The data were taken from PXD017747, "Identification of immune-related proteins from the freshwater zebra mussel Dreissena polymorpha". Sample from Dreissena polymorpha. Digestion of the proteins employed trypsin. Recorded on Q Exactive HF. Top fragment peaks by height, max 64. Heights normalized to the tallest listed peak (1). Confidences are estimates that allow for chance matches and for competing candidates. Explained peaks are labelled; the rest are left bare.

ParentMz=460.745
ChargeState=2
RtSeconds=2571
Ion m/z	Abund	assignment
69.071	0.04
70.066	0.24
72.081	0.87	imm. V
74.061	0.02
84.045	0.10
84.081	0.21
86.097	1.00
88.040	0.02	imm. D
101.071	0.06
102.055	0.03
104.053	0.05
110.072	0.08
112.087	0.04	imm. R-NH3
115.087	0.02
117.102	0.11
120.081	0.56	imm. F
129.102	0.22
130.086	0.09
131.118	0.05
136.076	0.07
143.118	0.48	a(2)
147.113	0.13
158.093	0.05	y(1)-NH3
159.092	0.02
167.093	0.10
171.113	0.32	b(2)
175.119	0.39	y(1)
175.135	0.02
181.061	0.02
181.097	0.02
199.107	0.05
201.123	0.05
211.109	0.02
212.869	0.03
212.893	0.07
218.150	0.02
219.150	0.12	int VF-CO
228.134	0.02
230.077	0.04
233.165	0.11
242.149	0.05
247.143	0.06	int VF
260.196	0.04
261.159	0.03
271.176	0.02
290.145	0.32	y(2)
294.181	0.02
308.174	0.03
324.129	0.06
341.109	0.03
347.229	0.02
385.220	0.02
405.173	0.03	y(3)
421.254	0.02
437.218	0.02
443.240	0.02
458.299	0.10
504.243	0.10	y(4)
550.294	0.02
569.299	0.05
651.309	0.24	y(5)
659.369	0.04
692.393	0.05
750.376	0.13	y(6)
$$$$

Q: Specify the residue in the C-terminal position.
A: R, that is, arginine.

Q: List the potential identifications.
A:
1) AVVFVDDR (confidence 99%)

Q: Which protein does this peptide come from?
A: RRM domain-containing protein (DPMN_046168, A0A9D4D5G6), residues 224 to 231 (shared; other genes: 1).

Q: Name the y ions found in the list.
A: y1, y2, y3, y4, y5 and y6.

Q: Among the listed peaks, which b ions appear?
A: b2.

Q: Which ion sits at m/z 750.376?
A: Ion y(6) is the peak at m/z 750.376: the last 6 residues (VFVDDR), charge 1+.